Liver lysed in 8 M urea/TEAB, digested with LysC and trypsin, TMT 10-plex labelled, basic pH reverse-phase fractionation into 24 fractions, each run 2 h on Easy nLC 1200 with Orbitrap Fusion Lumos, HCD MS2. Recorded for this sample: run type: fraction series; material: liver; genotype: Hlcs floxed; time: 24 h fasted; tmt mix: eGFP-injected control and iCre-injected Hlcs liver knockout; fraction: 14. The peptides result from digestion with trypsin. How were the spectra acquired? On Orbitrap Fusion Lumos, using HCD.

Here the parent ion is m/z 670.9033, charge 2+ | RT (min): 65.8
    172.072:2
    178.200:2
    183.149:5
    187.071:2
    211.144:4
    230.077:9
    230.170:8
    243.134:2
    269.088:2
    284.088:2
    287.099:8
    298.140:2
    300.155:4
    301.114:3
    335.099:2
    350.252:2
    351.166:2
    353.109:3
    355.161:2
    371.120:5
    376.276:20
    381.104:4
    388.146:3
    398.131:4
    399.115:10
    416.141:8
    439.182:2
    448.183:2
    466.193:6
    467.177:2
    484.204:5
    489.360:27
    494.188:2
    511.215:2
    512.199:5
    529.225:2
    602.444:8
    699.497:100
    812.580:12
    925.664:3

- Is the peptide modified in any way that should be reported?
  Yes, a TMT 6/10/11-plex tag on K10.

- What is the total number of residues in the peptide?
  A total of 10 residues.

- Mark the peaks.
  376.28 (y1 +K[TMT6plex]), 489.36 (y2 +L), 602.44 (y3 +I), 699.50 (y4 +P), 812.58 (y5 +L), 925.66 (y6 +L), 230.08 (b2 +DN), 287.10 (b3 +G), 416.14 (b4 +E), 529.23 (b5 +L), 269.09 (b3-H2O), 398.13 (b4-H2O), 399.12 (b4-NH3), 511.22 (b5-H2O), 512.20 (b5-NH3), 388.15 (a4), 172.07 (NG internal), 183.15 (LP-CO internal), 187.07 (GE internal), 211.14 (LP internal), 243.13 (EL internal), 300.16 (GEL internal), 301.11 (NGE internal), 230.17 (whole tag)

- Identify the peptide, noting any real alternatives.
  #1 DNGELLPILK[TMT6plex] (99%)

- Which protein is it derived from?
  Glutaredoxin-3 (Glrx3, Q9CQM9), residues 325 to 334.

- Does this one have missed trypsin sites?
  No, none.

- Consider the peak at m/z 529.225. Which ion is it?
  The peak at m/z 529.225 belongs to b5, i.e. the first 5 residues (DNGEL), charge 1+.

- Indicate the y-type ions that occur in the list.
  y1, y2, y3, y4, y5 and y6.